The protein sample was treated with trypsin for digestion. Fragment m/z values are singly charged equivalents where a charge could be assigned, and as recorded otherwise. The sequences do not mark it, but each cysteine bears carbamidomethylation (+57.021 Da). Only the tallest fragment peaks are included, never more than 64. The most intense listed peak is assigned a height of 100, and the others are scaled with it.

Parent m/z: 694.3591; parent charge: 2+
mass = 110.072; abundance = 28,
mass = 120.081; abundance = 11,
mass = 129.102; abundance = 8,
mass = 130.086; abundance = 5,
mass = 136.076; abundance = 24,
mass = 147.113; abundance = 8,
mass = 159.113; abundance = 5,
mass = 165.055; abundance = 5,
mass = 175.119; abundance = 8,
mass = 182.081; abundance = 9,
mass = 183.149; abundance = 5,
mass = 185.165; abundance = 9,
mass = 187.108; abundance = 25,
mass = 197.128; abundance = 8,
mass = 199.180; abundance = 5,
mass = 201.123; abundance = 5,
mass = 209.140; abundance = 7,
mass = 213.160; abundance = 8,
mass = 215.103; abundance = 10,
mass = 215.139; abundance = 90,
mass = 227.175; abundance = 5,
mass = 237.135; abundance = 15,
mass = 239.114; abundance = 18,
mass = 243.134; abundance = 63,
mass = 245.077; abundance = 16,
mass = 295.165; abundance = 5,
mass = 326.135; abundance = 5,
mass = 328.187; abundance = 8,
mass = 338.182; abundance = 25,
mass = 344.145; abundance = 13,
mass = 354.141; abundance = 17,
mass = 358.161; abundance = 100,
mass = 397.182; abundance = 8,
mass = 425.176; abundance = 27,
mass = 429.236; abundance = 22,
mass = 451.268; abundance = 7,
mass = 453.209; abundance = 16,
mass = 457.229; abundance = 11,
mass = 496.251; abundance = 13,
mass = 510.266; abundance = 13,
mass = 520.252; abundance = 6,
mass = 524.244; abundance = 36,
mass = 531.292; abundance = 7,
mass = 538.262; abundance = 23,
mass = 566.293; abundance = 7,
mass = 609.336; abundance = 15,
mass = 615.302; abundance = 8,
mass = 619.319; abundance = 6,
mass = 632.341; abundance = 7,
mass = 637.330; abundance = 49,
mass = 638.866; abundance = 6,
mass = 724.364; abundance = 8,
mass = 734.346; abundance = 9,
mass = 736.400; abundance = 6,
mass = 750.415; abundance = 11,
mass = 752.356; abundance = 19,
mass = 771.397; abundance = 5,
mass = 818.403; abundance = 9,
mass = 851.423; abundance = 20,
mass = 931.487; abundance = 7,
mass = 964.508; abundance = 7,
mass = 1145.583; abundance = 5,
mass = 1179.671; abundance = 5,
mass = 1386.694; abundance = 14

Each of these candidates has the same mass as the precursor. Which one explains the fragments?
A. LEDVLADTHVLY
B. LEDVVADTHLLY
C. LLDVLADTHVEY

LEDVLADTHVLY, candidate A. b and y ions that find a matching peak: 10 for A, 7 for B and 2 for C.

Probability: 0.99
Fragment matches: 110.072 = immonium H, 136.076 = immonium Y, 182.081 = y1, 215.139 = a2, 243.134 = b2, 295.165 = y2, 326.135 = internal EDV-H2O, 328.187 = internal DVL, 338.182 = internal THV, 344.145 = internal EDV, 354.141 = internal DTH, 358.161 = b3, 425.176 = internal ADTH, 429.236 = a4, 451.268 = internal THVL, 453.209 = internal DTHV, 457.229 = b4, 531.292 = y4, 632.341 = y5, 818.403 = y7, 931.487 = y8, 1145.583 = y10